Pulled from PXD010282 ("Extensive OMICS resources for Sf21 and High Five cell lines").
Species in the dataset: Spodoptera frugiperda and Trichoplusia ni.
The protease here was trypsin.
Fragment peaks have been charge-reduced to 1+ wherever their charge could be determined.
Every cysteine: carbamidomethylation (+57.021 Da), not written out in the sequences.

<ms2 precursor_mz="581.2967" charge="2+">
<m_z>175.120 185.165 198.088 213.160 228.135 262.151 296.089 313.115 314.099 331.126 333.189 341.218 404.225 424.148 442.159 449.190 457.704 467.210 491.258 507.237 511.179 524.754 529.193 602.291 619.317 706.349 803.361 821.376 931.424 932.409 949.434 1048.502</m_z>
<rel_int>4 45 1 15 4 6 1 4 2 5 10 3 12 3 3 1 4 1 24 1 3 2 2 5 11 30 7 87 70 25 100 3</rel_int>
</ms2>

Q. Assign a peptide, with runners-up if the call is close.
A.
1) LVQN[+0.9840]SQSAASR - 99%

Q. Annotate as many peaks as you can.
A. 175.120 is y1+ | 262.151 is y2+ | 333.189 is y3+ | 404.225 is y4+ | 491.258 is y5+ | 619.317 is y6+ | 706.349 is y7+ | 821.376 is y8+ | 949.434 is y9+ | 1048.502 is y10+ | 524.754 is y10++ | 213.160 is b2+ | 341.218 is b3+ | 602.291 is y6-NH3+ | 803.361 is y8-H2O+ | 931.424 is y9-H2O+ | 932.409 is y9-NH3+ | 185.165 is a2+ | 228.135 is int VQ | 313.115 is int QN[+0.9840]S-H2O | 331.126 is int QN[+0.9840]S